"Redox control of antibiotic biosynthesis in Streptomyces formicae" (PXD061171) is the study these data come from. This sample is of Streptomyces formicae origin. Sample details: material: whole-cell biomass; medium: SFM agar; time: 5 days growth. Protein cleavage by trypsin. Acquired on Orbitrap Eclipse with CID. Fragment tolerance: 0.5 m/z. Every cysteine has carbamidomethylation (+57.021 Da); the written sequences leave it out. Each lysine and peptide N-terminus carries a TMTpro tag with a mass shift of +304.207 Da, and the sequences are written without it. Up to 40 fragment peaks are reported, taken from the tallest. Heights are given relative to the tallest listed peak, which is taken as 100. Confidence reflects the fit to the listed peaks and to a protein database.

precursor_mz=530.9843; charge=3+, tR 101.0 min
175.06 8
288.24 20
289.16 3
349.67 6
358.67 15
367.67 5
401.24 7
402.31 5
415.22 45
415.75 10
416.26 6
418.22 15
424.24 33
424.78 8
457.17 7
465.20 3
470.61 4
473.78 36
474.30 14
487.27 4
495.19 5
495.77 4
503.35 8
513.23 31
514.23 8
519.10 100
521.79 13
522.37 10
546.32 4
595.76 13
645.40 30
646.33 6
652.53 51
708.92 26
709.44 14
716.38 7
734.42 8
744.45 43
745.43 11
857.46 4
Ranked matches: {"AAVSTLVDELIR": 0.99}
Modified residues: only the fixed ones | Chemical formula: C64[13C]7H124N16[15N]2O22 | Theoretical neutral mass: 1589.9313 Da | Precursor mass error: -0.2 ppm | Intensity explained: 56% | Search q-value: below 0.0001 | Source protein: Xylose-responsive transcription regulator, ROK family (KY5_0556, A0A291Q267) | Protein positions: 56-67 | Species: Streptomyces formicae | Measured neutral mass: 1589.931 Da | Order not fixed by the main ion series: A1-V3, S4-T5, D8-E9
Ion assignments: 175.06 -> y1; 288.24 -> y2; 401.24 -> y3; 415.22 -> b6-H2O++; 424.24 -> b6++; 473.78 -> b7++; 522.37 -> b8-H2O++; 546.32 -> b3; 595.76 -> b9++; 645.40 -> y5; 646.33 -> y5 isotope; 652.53 -> b10++; 708.92 -> b11++; 716.38 -> b5-H2O; 734.42 -> b5; 744.45 -> y6; 745.43 -> y6 isotope; 857.46 -> y7